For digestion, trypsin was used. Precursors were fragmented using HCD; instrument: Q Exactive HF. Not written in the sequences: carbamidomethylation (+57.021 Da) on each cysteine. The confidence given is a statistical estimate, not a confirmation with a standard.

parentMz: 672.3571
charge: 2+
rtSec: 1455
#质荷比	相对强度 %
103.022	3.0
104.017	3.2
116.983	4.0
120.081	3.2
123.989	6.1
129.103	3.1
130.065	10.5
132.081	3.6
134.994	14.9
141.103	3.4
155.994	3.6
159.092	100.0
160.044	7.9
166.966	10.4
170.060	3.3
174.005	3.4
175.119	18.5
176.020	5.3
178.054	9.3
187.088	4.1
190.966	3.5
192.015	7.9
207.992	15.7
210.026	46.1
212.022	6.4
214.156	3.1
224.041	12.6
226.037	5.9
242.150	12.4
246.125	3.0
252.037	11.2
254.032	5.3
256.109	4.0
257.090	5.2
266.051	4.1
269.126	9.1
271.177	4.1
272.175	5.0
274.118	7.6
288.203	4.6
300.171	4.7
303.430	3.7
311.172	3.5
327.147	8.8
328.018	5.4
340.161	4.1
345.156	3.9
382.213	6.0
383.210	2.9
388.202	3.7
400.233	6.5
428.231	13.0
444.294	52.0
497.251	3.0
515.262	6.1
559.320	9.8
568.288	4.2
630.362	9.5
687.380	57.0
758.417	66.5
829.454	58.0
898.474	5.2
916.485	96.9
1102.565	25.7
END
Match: AGIWSAAGADGVIR
Confidence: 0.99
Next best: none found
Precursor mass error: +0.2 ppm; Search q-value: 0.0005; Order not fixed by the main ion series: A1-I3, G11-V12
What each peak is:
159.092  W immonium
175.119  y1
214.156  a3
242.150  b3
246.125  WS-CO internal
256.109  WS-H2O internal
271.177  y2-NH3
272.175  IW-CO internal
274.118  WS internal
288.203  y2
300.171  IW internal
327.147  WSA-H2O internal
345.156  WSA internal
400.233  a4
428.231  b4
444.294  y4
497.251  b5-H2O
515.262  b5
559.320  y5
568.288  b6-H2O
630.362  y6
687.380  y7
758.417  y8
829.454  y9
898.474  y10-H2O
916.485  y10
1102.565  y11